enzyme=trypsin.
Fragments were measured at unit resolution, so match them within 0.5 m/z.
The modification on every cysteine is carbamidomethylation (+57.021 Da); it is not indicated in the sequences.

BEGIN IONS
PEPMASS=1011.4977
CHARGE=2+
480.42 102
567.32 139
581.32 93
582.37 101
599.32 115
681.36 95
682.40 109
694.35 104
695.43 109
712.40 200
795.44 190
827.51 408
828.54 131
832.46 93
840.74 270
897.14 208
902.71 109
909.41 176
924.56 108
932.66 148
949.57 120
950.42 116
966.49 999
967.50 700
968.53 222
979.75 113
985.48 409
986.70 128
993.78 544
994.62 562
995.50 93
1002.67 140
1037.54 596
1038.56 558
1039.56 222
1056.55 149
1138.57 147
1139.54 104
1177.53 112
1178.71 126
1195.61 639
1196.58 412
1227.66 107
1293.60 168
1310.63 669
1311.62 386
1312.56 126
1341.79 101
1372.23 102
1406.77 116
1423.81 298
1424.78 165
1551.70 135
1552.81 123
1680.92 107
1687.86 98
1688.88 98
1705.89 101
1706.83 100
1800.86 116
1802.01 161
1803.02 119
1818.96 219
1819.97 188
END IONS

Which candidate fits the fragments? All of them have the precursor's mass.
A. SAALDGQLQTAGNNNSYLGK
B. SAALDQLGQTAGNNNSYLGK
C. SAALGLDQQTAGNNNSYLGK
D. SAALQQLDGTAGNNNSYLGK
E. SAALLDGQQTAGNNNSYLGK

D.

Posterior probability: 0.99
Marked peaks: 480.42 [y4]; 567.32 [y5 +S]; 681.36 [y6 +N]; 795.44 [y7 +N]; 909.41 [y8 +N]; 966.49 [y9 +G]; 1037.54 [y10 +A]; 1138.57 [y11 +T]; 1195.61 [y12 +G]; 1310.63 [y13 +D]; 1423.81 [y14 +L]; 1551.70 [y15 +Q]; 897.14 [y17++ +LQ]; 932.66 [y18++ +A]; 599.32 [b6]; 712.40 [b7 +L]; 827.51 [b8 +D]; 985.48 [b10 +GT]; 1056.55 [b11 +A]; 1227.66 [b13 +GN]; 1341.79 [b14 +N]; 1705.89 [b17 +NSY]; 1818.96 [b18 +L]; 949.57 [y9-NH3]; 1293.60 [y13-NH3]; 581.32 [b6-H2O]; 582.37 [b6-NH3]; 694.35 [b7-H2O]; 695.43 [b7-NH3]; 1687.86 [b17-H2O]; 1800.86 [b18-H2O]; 1002.67 [precursor-H2O++]; 828.54 [b8 M+1]; 967.50 [y9 M+1]; 1139.54 [y11 M+1]; 1196.58 [y12 M+1]; 1311.62 [y13 M+1]; 1424.78 [y14 M+1]; 1552.81 [y15 M+1]; 1688.88 [b17-H2O M+1]; 1706.83 [b17 M+1]; 1819.97 [b18 M+1]